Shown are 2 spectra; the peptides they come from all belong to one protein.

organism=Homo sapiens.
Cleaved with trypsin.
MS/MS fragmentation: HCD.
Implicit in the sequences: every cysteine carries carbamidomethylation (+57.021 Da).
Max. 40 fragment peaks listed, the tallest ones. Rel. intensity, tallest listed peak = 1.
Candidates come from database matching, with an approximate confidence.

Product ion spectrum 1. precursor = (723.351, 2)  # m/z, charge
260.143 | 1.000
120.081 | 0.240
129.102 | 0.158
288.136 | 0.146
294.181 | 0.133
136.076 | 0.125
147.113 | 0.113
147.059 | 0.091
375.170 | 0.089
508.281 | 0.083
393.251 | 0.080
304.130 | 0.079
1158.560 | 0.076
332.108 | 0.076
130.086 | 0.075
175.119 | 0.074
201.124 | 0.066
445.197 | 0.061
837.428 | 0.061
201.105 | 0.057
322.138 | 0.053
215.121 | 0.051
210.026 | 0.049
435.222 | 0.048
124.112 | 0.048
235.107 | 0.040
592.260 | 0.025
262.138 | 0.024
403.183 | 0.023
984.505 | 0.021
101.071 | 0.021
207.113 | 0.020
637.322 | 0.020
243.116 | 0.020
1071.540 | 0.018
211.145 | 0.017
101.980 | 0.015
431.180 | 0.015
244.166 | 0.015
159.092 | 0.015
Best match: [Carbamyl]-MLSSFLSEDVFK
Confidence: near certain
Matched peaks:
immonium F: 120.081
y1-18: 129.102
y1-17: 130.086
a1: 147.059
y1: 147.113
int LS: 201.124
int SF-28: 207.113
int SF: 235.107
a2: 260.143
b2: 288.136
y2: 294.181
int SSF-18: 304.130
int SSF: 322.138
int SED: 332.108
b3: 375.170
y3: 393.251
int SEDV: 431.180
int LSSF: 435.222
int LSED: 445.197
y4: 508.281
y5: 637.322
y7: 837.428
y8: 984.505
y9: 1071.540
y10: 1158.560

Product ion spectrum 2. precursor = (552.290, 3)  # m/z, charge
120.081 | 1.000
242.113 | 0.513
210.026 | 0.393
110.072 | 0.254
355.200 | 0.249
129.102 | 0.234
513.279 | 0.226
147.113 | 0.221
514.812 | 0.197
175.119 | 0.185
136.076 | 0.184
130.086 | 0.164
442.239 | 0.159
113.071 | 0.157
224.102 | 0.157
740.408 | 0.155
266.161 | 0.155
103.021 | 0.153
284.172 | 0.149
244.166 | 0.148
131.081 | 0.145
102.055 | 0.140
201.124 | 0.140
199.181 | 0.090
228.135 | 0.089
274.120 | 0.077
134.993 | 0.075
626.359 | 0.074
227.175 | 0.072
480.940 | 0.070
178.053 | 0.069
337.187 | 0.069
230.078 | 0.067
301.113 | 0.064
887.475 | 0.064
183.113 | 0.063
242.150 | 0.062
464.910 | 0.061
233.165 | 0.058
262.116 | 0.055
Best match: [Acetyl]-AQIINDAFNLASAHK
Confidence: near certain
Matched peaks:
immonium H: 110.072
immonium F: 120.081
y1-18: 129.102
y1-17: 130.086
y1: 147.113
int II-28: 199.181
b2-18: 224.102
int II: 227.175
int IN: 228.135
int ND: 230.078
b2: 242.113
int QI: 242.150
int FN: 262.116
y2-18: 266.161
y2: 284.172
int NDA: 301.113
b3-18: 337.187
b3: 355.200
y4: 442.239
y5: 513.279
y6: 626.359
y7: 740.408
y8: 887.475

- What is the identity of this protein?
  Aminopeptidase N (ANPEP, P15144).

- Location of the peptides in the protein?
  MLSSFLSEDVFK (486-497), AQIINDAFNLASAHK (659-673).

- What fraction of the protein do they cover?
  A total of 27 of 967 residues (3%).